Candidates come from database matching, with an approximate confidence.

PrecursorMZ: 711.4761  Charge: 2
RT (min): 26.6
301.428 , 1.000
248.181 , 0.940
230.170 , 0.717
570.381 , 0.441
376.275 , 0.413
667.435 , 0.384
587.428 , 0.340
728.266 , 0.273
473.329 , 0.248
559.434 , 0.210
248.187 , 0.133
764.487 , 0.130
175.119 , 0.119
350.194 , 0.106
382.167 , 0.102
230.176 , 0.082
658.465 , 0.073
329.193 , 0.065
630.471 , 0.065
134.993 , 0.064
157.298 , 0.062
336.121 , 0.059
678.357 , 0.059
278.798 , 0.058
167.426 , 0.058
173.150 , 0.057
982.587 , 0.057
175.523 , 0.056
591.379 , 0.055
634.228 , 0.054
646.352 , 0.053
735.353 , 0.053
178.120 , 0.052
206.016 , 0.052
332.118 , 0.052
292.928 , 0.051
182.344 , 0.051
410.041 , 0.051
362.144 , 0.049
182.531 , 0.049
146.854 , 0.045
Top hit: [TMT6plex]-K[TMT6plex]APPPPK[TMT6plex]
Confidence: confident
Theoretical neutral mass: 1420.9375 Da
Error: +0.1 ppm
Explained intensity: 43%
Protein's organism: Mus musculus
Stretches of unproven order: none
Fragment annotation: 230.17 -> whole tag | 376.28 -> y1 | 473.33 -> y2 | 559.43 -> a1 | 570.38 -> y3 | 587.43 -> b1 | 630.47 -> a2 | 658.47 -> b2 | 667.44 -> y4 | 764.49 -> y5

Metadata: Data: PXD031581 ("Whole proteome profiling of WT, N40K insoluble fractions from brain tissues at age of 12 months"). The sample is from Mus musculus. Sample conditions: run type: fraction series; material: hippocampus; time: 12 months of age; extract: RIPA-insoluble fraction (8 M urea, 2% SDS); tmt mix: wild type and N40K transgenic; fraction: 25. The protease here was trypsin. The instrument in this experiment was Q Exactive HF; ions were fragmented by HCD.